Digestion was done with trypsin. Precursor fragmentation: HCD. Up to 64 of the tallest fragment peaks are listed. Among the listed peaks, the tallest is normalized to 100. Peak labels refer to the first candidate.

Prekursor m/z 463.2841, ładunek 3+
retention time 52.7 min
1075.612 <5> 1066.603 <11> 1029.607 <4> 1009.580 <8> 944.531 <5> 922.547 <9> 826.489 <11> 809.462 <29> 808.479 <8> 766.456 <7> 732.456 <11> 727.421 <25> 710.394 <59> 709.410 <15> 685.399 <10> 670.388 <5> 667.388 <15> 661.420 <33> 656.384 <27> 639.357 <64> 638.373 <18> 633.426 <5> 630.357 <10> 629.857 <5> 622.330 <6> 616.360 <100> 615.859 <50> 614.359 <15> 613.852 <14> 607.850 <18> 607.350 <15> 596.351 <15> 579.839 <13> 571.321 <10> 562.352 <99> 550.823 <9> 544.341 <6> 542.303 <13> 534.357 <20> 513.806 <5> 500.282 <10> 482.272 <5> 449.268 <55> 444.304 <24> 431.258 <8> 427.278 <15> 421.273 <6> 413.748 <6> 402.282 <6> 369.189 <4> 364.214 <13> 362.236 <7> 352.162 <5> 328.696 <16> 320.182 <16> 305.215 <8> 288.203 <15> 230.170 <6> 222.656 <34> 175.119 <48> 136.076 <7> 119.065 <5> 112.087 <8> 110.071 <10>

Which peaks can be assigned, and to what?
| m/z | ion |
|---|---|
| 562.352 | b3 |
| 639.357 | y5-NH3 |
| 710.394 | y6-NH3 |
| 449.268 | b2 |
| 175.119 | y1 |
| 222.656 | y3^2 |
| 661.420 | b4 |
| 809.462 | y7-NH3 |
| 656.384 | y5 |
| 727.421 | y6 |
| 444.304 | y3 |
| 534.357 | a3 |
| 638.373 | y5-H2O |
| 320.182 | y5-NH3^2 |
| 328.696 | y5^2 |
| 709.410 | y6-H2O |
| 427.278 | y3-NH3 |
| 288.203 | y2 |
| 542.303 | y4-NH3 |
| 364.214 | y6^2 |
| 826.489 | y7 |
| 732.456 | b5 |
| 550.823 | b8^2 |
| 922.547 | y8-NH3 |
| 1009.580 | y9-NH3 |
| 808.479 | y7-H2O |
| 112.087 | immonium R-NH3 |
| 305.215 | intact tag |
| 431.258 | b2-H2O |
| 362.236 | b1 |
| 413.748 | y7^2 |
| 544.341 | b3-H2O |
| 421.273 | a2 |
| 633.426 | a4 |
| 513.806 | y9^2 |
| 482.272 | int PDRL |
| 944.531 | b7 |
| 369.189 | int PDR |

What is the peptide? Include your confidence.
1) (tmtpro)-GSLVAPDRLR (99%)

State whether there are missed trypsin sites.
1 missed: after R8.

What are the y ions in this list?
y1, y2, y3, y5, y6, y7 and y9.

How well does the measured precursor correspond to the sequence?
Using the theoretical m/z of 463.2829, one obtains an error of +2.7 ppm.

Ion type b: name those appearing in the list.
b1, b2, b3, b4, b5, b7 and b8.